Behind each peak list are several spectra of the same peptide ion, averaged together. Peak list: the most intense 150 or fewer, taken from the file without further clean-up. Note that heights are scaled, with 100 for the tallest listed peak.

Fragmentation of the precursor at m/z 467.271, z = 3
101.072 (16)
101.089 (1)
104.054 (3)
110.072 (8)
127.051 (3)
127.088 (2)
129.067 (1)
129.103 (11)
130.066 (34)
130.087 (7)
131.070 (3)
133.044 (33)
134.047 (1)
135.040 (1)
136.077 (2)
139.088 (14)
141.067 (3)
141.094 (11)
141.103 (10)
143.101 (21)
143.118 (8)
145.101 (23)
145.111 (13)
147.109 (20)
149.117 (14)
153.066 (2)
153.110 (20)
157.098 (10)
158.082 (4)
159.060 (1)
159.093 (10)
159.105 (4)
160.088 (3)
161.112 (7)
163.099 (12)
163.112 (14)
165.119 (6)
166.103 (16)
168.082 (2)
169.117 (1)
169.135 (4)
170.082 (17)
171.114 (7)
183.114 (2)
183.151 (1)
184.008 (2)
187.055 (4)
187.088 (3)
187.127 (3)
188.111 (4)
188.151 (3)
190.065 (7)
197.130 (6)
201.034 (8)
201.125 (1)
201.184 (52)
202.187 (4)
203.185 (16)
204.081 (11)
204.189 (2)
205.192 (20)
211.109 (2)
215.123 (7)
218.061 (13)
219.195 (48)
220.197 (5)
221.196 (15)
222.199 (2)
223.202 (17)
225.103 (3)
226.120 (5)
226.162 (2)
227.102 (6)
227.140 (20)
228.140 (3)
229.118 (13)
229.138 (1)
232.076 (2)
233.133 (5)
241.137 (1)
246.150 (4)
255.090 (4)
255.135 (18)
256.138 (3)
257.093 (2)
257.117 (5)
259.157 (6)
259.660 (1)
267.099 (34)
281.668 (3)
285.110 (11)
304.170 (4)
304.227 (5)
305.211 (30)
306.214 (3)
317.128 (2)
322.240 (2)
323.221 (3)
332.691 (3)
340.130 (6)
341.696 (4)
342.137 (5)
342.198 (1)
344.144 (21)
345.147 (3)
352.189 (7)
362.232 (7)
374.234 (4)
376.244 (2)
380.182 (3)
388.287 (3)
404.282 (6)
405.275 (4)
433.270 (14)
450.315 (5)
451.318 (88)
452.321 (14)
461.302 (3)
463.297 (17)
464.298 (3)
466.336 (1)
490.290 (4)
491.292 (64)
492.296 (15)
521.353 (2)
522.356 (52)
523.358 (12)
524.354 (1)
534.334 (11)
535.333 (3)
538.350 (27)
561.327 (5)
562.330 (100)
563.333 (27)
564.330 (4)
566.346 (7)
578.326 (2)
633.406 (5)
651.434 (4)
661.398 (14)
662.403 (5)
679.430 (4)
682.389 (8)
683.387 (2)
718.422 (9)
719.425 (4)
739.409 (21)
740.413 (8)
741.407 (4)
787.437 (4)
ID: [iTRAQ8plex]-WAVGC[Carbamidomethyl]AK[iTRAQ8plex], 0.99
Mods: an iTRAQ 8-plex tag on the N-terminus, carbamidomethylation on C5 and an iTRAQ 8-plex tag on K7 | Molecular formula: C49[13C]14H102N16[15N]2O15S | Theoretical neutral mass: 1398.7903 Da | Explained intensity: 38% | Protein match: Isoleucine--tRNA ligase (ileS, P00956) | Location: 687-693 | Order taken from the database: none
Assignments:
Imm-C(cam): 133.044
Imm-C(cam) iso1: 134.047
Imm-W: 159.093
y(1)++: 226.162
whole tag: 305.211
whole tag iso1: 306.214
internal VGC[Carbamidomethyl]: 317.128
y(3)++: 341.696
y(3)++ iso1: 342.198
y(1): 451.318
y(1) iso1: 452.321
a(1): 463.297
a(1) iso1: 464.298
b(1): 491.292
b(1) iso1: 492.296
y(2): 522.356
y(2) iso1: 523.358
y(2) iso2: 524.354
a(2): 534.334
a(2) iso1: 535.333
b(2): 562.330
b(2) iso1: 563.333
b(2) iso2: 564.330
a(3): 633.406
b(3): 661.398
b(3) iso1: 662.403
y(3): 682.389
y(3) iso1: 683.387
b(4): 718.422
b(4) iso1: 719.425
y(4): 739.409
y(4) iso1: 740.413
y(4) iso2: 741.407

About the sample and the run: The specimen is from Escherichia coli. Peptides were fragmented with HCD.